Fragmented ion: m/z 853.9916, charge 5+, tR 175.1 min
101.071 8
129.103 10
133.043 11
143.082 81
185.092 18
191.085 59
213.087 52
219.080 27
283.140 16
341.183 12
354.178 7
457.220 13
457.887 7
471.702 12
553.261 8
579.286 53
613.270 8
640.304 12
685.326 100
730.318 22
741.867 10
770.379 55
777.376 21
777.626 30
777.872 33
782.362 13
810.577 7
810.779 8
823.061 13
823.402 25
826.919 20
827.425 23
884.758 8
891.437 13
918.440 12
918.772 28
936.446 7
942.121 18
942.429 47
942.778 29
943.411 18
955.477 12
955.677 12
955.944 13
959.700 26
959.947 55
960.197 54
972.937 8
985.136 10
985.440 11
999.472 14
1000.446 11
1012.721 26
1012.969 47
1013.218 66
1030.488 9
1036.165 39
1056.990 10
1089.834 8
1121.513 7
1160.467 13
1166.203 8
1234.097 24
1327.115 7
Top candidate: SMPDPDKASAC(cam)PGQATGQPKEDSEELGLPDVNPMC(cam)QRPR - 90%
PTMs: carbamidomethylation on C11 and carbamidomethylation on C35 | Theoretical neutral mass: 4264.9246 Da | Intensity explained: 48% | Bonds covered: 17 of 38 | Protein match: Rho GTPase-activating protein 29 (ARHGAP29, Q52LW3) | Protein positions: 1205-1243 | Organism: Homo sapiens | Residues whose order the peaks leave open: S1-M2, P3-A10, P12-Q14, G17-Q18, P19-K20, S23-E24, P29-D30, V31-P33, M34-R39
Assignments:
283.140: y6+++
579.286: y9++
685.326: y11++
457.220: y11+++
741.867: y12++
770.379: y13++
826.919: y14++
891.437: y15++
999.472: y17++
1056.990: y18++
1121.513: y19++
1234.097: y21++
823.061: y21+++
884.758: y23+++
918.440: y24+++
942.121: y25+++
1036.165: y28+++
219.080: b2
1000.446: b10
1160.467: b11
1012.969: b20++
191.085: a2
341.183: int PDK
354.178: int PGQA
553.261: int PDPDK
101.071: immonium Q
133.043: immonium C(cam)
823.402: y21+++ 13C
827.425: y14++ 13C
918.772: y24+++ 13C

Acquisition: Material from Homo sapiens was analysed. Proteins were proteolysed with trypsin. The method of fragmentation was HCD.